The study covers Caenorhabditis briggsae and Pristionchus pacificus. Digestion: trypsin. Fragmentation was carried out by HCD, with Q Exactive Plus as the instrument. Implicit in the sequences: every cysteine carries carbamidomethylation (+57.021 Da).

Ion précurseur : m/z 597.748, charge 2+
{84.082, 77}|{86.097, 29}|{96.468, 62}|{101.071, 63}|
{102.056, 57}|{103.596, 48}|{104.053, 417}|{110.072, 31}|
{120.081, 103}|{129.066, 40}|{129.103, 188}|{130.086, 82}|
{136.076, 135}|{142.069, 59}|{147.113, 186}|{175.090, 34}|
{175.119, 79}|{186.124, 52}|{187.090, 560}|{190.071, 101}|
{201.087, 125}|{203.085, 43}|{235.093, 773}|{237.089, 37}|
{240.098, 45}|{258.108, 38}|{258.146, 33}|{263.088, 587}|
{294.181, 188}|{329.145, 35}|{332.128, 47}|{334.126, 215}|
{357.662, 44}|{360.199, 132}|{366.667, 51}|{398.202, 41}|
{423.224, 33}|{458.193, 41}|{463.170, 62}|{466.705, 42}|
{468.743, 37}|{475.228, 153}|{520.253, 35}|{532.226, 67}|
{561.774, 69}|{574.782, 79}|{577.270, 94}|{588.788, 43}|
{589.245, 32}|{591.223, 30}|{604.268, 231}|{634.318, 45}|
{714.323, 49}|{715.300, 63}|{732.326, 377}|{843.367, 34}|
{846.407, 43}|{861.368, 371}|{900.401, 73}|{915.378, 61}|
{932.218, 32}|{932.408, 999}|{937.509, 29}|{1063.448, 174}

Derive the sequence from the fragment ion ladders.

Precursor at m/z 597.748 and 2+, hence neutral mass 1193.481 Da.

y ladder, starting at 19.018 for water plus a proton, read from the C-terminus:
y1 175.119: +156.101 = R
y3 360.199: +185.080 = a gap, perhaps A + N, or G + Q
y4 475.228: +115.029 = D
y5 604.268: +129.040 = E
y6 732.326: +128.058 = Q
y7 861.368: +129.042 = E
y8 932.408: +71.040 = A
y9 1063.448: +131.040 = M
MH+ exceeds the last y ion by 131.04, corresponding to M

b series (read from the N-terminus; start 1.007, a proton):
b2 263.088: +262.081 = a gap, perhaps D + F, or D + M(+15.99), or M + M
b3 334.126: +71.038 = A
b4 463.170: +129.044 = E
b5 591.223: +128.053 = Q

That gives MMAEQED<185.080>R; these steps do not settle the rest.

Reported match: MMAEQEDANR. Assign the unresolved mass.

185.080: AN, 185.080 by calculation
Calculated mass 1193.481 Da; observed 1193.481 Da.

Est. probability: 0.99
Peak annotations: 932.408 y8 | 235.093 a2 | 263.088 b2 | 104.053 M immonium | 732.326 y6 | 861.368 y7 | 604.268 y5 | 334.126 b3 | 1063.448 y9 | 475.228 y4 | 360.199 y3 | 201.087 internal AE | 175.119 y1 | 532.226 y9++ | 715.300 y6-NH3 | 101.071 Q immonium | 463.170 b4 | 915.378 y8-NH3 | 102.056 E immonium | 366.667 y6++ | 714.323 y6-H2O | 332.128 internal MAE | 240.098 internal EQ-H2O | 357.662 y6-H2O++ | 203.085 internal MA | 466.705 y8++ | 258.108 internal EQ | 329.145 internal AEQ | 843.367 y7-H2O | 175.090 internal MA-CO | 591.223 b5